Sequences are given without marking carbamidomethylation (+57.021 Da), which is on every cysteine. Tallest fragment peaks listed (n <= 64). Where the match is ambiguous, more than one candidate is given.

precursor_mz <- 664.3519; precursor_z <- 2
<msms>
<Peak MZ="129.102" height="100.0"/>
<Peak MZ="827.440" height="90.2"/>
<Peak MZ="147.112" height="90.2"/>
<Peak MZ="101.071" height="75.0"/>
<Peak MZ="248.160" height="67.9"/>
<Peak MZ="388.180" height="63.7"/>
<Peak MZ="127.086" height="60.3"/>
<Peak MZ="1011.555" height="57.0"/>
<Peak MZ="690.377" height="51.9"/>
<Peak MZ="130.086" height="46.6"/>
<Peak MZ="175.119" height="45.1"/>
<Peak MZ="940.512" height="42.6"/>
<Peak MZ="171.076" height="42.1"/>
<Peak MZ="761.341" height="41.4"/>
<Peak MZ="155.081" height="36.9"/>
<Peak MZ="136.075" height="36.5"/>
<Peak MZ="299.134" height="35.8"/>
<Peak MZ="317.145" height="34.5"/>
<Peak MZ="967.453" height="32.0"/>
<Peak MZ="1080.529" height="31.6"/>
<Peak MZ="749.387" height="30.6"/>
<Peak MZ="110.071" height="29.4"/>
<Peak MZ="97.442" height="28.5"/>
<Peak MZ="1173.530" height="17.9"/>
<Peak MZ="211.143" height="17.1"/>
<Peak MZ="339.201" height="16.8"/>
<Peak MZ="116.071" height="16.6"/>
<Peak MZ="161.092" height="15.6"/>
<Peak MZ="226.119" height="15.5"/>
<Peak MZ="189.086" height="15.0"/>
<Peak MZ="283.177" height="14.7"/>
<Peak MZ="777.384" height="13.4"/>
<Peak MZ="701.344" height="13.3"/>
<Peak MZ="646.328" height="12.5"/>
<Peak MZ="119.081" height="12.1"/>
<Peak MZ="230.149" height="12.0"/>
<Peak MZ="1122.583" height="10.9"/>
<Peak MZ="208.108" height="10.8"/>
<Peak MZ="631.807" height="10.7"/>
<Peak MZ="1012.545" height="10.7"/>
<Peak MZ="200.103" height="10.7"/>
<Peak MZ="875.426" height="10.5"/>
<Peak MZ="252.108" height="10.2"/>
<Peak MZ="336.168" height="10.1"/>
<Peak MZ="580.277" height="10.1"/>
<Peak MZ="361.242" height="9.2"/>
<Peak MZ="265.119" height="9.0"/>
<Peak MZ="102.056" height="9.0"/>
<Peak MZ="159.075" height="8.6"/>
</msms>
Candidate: STQALHNTNLTK
Match probability: 99%
Mods: none
Chemical formula: C55H94N18O20
Theoretical neutral mass: 1326.6892 Da
Backbone bonds with an ion: 8 of 11
Species: Mus musculus
Order taken from the database: S1-T2, N7-N9
Matched peaks:
147.11: y1 +K
248.16: y2 +T
361.24: y3 +L
690.38: y6 +NTN
827.44: y7 +H
940.51: y8 +L
1011.56: y9 +A
189.09: b2 +ST
317.15: b3 +Q
388.18: b4 +A
967.45: b9
1080.53: b10 +L
129.10: y1-H2O
130.09: y1-NH3
230.15: y2-H2O
1122.58: y10-NH3
171.08: b2-H2O
299.13: b3-H2O
161.09: a2
200.10: int(QA)
252.11: int(HN)
101.07: immonium Q
110.07: immonium H

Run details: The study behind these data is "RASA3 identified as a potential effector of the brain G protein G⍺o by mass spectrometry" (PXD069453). The sample was obtained from Mus musculus. Whole brain lysate pretreated with GDP or GTPγS; anti-Gαo or control IgG crosslinked-bead IP; short SDS-PAGE gel plug, in-gel trypsin digestion; nanoACQUITY UPLC C18, Q Exactive Plus DDA HCD. Conditions of this sample: material: whole brain lysate immunoprecipitate; treatment: anti-Gαo IP, GDP; dose: 100 µM nucleotide; extract: gel plug in-gel tryptic digest. Proteins were digested with trypsin. Acquired on Q Exactive Plus.